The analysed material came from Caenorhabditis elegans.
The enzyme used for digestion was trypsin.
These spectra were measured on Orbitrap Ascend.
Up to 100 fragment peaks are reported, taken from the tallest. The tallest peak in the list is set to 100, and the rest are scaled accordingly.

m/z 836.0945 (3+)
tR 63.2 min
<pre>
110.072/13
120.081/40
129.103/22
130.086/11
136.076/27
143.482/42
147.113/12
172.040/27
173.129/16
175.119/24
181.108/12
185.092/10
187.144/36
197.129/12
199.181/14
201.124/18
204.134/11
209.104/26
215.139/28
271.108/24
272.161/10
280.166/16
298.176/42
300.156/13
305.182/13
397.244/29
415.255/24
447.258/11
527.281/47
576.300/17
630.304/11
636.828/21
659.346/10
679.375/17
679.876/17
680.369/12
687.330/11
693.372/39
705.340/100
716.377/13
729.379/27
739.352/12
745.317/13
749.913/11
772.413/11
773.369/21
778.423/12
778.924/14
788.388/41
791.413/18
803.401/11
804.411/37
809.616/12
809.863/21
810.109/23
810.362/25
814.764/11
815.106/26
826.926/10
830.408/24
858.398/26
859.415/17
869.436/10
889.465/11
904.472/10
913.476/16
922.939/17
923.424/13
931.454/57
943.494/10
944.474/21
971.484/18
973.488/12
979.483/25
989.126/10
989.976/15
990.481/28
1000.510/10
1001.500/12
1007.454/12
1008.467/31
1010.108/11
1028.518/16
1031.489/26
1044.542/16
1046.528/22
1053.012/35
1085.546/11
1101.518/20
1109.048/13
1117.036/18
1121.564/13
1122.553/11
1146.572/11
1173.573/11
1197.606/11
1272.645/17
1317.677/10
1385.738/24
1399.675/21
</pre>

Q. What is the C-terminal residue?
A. Lysine (K).

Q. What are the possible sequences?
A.
1. ITTVLNM(ox)KPEEILGM(ox)VEEAAGTK | 0.99

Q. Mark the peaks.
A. y7+ at 705.340 | b3-H2O+ at 298.176 | b12++ at 693.372 | y8+ at 804.411 | a2+ at 187.144 | y10+ at 1008.467 | b4-H2O+ at 397.244 | y18++ isotope at 990.481 | b2+ at 215.139 | b4+ at 415.255 | b12+ at 1385.738 | y1-H2O+ at 129.103 | y19++ at 1046.528 | b11++ at 636.828 | y10-CH4SO+ at 944.474 | y6+ at 576.300 | b11+ at 1272.645 | y18++ at 989.976 | b14++ isotope at 778.924 | y3+ at 305.182 | b2-H2O+ at 197.129 | y1+ at 147.113 | b14++ at 778.423 | y5+ at 447.258 | y21++ at 1146.572 | b13++ at 749.913 | precursor-CH4SO+++ at 814.764 | y1-NH3+ at 130.086 | y7-H2O+ at 687.330

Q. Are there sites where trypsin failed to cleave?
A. Zero missed sites.

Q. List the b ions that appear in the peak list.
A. b2, b4, b11, b12, b13 and b14.

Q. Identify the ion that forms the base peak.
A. What appears at m/z 705.340 is y7+, namely the last 7 residues (EEAAGTK), charge 1+.